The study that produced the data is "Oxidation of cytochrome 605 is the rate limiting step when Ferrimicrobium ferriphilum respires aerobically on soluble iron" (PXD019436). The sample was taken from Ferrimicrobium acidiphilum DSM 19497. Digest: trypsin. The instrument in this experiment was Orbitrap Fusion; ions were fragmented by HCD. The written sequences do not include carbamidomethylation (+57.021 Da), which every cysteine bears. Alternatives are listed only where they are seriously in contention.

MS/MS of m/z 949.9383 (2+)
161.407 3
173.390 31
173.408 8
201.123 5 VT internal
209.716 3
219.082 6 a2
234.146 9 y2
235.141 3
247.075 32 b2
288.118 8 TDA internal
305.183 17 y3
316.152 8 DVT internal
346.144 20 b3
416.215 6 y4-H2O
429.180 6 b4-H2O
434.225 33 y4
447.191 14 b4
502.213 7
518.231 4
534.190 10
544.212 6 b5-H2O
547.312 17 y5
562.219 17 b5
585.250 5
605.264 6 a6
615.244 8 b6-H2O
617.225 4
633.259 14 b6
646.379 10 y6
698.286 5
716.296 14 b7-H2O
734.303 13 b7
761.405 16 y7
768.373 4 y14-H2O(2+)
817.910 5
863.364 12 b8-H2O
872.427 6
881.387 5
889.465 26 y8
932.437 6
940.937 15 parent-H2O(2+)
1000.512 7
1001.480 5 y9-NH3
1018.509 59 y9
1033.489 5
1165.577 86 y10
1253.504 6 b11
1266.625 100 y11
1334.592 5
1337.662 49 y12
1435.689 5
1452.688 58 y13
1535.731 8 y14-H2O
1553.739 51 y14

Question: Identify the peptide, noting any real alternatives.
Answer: MDVTDATFEQDVIEASK, secure, 99%

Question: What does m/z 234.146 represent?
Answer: The signal at m/z 234.146 corresponds to y2, namely the last 2 residues (SK), charge 1+.

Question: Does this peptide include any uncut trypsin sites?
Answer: The peptide contains none.

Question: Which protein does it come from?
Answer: Thioredoxin (trxA1, A0A0D8FWZ9), residues 3 to 19.

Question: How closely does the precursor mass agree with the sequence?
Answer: The theoretical value, m/z 949.9380, yields a relative error of +0.3 ppm.